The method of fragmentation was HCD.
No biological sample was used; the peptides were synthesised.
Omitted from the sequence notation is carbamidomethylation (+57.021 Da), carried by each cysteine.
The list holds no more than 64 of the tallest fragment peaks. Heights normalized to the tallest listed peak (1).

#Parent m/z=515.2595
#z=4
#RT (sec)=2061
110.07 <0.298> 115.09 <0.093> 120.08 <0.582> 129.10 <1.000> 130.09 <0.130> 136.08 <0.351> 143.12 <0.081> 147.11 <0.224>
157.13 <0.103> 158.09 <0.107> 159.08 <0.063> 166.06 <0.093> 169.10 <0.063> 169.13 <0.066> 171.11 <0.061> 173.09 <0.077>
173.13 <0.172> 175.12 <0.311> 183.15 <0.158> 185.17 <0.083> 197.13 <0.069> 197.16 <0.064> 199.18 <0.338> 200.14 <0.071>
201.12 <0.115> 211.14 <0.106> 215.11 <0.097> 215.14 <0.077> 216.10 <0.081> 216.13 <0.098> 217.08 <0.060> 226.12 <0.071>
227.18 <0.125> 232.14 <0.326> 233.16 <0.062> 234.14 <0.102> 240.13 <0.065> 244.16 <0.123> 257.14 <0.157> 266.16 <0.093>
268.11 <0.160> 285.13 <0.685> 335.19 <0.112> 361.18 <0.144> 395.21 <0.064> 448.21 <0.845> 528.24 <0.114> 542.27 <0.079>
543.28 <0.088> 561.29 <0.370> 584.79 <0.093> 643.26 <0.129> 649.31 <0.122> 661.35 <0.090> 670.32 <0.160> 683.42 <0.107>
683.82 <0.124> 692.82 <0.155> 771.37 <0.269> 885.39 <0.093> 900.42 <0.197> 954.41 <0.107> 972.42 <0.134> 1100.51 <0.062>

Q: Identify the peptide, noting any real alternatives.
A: FHKPCRNDLESLLSEGR
Confidence: 99%

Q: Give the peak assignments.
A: 175.12 y1, 232.14 y2, 361.18 y3, 448.21 y4, 561.29 y5, 285.13 b2, 528.24 b8²⁺, 584.79 b9²⁺, 649.31 b10²⁺, 692.82 b11²⁺, 158.09 y1-NH3, 215.11 y2-NH3, 216.10 y4-NH3²⁺, 683.82 b11-H2O²⁺, 257.14 a2, 173.13 int SL-CO, 199.18 int LL-CO, 201.12 int SL, 217.08 int ES, 227.18 int LL, 266.16 int HK, 643.26 int PCRND, 110.07 imm(H), 120.08 imm(F)

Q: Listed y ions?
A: y1, y2, y3, y4 and y5.

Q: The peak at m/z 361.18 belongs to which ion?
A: Peak m/z 361.18 -> y3: the last 3 residues (EGR), charge 1+.

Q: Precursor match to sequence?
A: Using the theoretical m/z of 515.2601, one obtains an error of -1.1 ppm.